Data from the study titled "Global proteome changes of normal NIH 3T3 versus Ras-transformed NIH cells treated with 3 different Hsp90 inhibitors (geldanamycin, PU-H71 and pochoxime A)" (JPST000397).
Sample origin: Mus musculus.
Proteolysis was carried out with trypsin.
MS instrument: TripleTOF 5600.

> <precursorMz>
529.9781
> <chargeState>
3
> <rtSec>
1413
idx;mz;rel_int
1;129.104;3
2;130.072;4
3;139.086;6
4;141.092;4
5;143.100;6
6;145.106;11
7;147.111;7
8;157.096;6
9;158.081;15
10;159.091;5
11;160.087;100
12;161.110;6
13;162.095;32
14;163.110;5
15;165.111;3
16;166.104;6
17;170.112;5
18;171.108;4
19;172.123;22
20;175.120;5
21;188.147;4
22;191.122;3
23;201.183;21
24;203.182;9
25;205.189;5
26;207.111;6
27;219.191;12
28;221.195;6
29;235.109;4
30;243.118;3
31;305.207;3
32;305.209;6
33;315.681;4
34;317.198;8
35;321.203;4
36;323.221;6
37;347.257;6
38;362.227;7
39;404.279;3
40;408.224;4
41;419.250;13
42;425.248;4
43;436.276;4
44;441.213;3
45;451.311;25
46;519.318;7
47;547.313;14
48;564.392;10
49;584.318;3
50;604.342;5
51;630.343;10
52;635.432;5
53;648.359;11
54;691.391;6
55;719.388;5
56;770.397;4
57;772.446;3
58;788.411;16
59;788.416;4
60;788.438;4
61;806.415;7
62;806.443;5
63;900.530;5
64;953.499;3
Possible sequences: {"(+304.21)-GGQTASFALK(+304.21)": "99%"}
Modifications: an iTRAQ 8-plex tag on the N-terminus and an iTRAQ 8-plex tag on K10; Molecular formula: C57[13C]14H118N18[15N]2O20; Theoretical neutral mass: 1586.9242 Da; Mass error: -7.4 ppm; Explained intensity: 23%; Backbone bonds with an ion: 9 of 9; Order taken from the database: none
Peak identities:
451.311	y1
564.392	y2
635.432	y3
362.227	b1
419.250	b2
547.313	b3
648.359	b4
719.388	b5
806.443	b6
953.499	b7
630.343	b4-H2O
788.416	b6-H2O
519.318	a3
305.209	intact tag